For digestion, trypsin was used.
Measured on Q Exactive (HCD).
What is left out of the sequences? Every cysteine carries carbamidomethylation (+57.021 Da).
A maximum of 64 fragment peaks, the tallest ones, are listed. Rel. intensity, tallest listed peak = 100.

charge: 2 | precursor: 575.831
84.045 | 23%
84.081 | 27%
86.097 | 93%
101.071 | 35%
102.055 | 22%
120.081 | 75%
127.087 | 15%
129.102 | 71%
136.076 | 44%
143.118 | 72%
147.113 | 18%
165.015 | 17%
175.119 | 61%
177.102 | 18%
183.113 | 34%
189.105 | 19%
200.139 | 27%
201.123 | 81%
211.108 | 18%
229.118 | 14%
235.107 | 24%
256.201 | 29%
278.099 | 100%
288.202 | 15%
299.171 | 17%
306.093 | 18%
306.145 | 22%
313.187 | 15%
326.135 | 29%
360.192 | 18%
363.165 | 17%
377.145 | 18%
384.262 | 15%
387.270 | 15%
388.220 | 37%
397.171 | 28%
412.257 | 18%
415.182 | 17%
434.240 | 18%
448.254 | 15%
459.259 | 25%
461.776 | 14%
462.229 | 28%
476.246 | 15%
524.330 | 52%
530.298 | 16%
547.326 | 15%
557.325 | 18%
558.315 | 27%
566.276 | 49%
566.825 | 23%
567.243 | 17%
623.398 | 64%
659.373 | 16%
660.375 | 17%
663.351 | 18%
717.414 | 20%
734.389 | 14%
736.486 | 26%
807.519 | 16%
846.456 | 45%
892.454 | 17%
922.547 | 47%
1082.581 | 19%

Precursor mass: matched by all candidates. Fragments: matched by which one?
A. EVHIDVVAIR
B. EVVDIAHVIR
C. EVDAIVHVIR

C (EVDAIVHVIR). Matched fragment ions of the b and y series: 5 for A, 7 for B and 11 for C.

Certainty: almost certain, 98%
Ion assignments: [(175.119, "y1"), (288.202, "y2"), (387.270, "y3"), (524.330, "y4"), (623.398, "y5"), (736.486, "y6"), (807.519, "y7"), (922.547, "y8"), (461.776, "y8++"), (229.118, "b2"), (415.182, "b4"), (211.108, "b2-H2O"), (326.135, "b3-H2O"), (397.171, "b4-H2O"), (102.055, "a1"), (201.123, "a2"), (566.825, "precursor-H2O++"), (84.045, "immonium E-H2O"), (86.097, "immonium L/I")]